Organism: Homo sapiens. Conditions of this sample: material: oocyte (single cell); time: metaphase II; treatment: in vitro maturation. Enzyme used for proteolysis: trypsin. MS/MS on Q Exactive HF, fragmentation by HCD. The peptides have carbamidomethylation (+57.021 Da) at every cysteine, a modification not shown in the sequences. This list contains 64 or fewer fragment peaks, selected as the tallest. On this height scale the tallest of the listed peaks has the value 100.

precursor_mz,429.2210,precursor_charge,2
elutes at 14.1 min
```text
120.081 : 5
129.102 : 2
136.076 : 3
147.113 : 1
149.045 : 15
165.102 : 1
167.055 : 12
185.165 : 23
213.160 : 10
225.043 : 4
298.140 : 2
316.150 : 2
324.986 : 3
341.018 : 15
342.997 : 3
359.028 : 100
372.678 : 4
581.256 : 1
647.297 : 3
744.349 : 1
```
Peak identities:
147.113  y1 +K
647.297  y5
744.349  y6 +P
372.678  y6++
129.102  y1-H2O
Sequence: IPPCGWK, fairly confident
Formula: C40H60N10O9S
Mass error: +1.1 ppm
Matched intensity: 6%
Bond coverage: 3 of 6
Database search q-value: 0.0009
Taxon: Homo sapiens
Precursor neutral mass: 856.427 Da
Stretches of unproven order: P3-W6